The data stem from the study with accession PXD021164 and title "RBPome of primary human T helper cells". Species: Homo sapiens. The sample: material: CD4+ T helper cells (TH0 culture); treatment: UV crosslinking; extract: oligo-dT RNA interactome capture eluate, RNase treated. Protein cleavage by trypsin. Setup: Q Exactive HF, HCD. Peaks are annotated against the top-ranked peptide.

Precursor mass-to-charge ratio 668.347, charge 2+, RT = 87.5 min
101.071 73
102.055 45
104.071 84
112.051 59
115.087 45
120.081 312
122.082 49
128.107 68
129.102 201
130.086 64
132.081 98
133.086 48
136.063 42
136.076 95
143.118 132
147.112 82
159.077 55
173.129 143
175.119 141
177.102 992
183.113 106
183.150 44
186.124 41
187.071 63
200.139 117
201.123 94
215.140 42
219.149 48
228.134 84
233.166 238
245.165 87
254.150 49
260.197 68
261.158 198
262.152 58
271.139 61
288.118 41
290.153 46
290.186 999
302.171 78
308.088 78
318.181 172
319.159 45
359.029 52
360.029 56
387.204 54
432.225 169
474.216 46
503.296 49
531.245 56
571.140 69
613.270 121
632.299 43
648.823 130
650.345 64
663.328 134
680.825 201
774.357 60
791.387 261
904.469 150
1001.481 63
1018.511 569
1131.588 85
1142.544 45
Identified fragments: 175.119 y(1) | 262.152 y(2) | 503.296 y(4) | 663.328 y(5) | 791.387 y(6) | 904.469 y(7) | 1018.511 y(8) | 1131.588 y(9) | 318.181 b(2) | 432.225 b(3) | 774.357 y(6)-NH3 | 1001.481 y(8)-NH3 | 177.102 a(1) | 290.186 a(2) | 173.129 int(LS-CO) | 183.113 int(LS-H2O) | 200.139 int(LN-CO) | 201.123 int(LS) | 228.134 int(LN) | 101.071 imm Q | 120.081 imm F
Peptide: (+57.02)-FLNIQC(+57.02)QLSR
Match probability: 0.80
Alternative assignments: none of these (confidence 0.20)
Precursor neutral mass: 1334.679 Da